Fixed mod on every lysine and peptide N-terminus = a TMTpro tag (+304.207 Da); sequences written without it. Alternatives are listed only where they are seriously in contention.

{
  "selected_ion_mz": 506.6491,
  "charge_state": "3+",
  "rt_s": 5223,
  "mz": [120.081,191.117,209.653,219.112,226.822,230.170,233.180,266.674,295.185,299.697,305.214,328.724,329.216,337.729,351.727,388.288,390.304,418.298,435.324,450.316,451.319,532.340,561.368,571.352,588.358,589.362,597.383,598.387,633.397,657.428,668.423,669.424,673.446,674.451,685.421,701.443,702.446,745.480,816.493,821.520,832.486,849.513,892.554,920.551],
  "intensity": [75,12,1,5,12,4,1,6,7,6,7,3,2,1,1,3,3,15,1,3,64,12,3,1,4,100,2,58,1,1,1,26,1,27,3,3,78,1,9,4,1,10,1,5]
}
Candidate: LNGLFAFK
Probability correct: 99%
Other contenders: n/a
Mods: only the fixed ones; Formula: C61[13C]14H118N12[15N]4O16; Theoretical neutral mass: 1516.9263 Da; Error: -0.5 ppm; Bonds covered: 7 of 7; Source protein: Large ribosomal subunit protein uL3 (rplC, Q6MJ15); Species: Bdellovibrio bacteriovorus; Order not shown by the fragments: none
Marked peaks: 451.319 -> y1, 598.387 -> y2, 299.697 -> y2²⁺, 669.424 -> y3, 816.493 -> y4, 418.298 -> b1, 532.340 -> b2, 589.362 -> b3, 702.446 -> b4, 849.513 -> b5, 920.551 -> b6, 571.352 -> b3-H2O, 685.421 -> b4-NH3, 832.486 -> b5-NH3, 390.304 -> a1, 561.368 -> a3, 674.451 -> a4, 821.520 -> a5, 892.554 -> a6, 191.117 -> FA-CO internal, 219.112 -> FA internal, 120.081 -> Imm-F, 305.214 -> cleaved tag

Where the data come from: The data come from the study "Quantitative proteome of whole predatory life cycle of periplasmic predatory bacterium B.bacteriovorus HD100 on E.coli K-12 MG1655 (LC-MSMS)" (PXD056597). The biological material was derived from Bdellovibrio bacteriovorus HD100. The proteins had been digested by trypsin. Spectra from Orbitrap Fusion Lumos.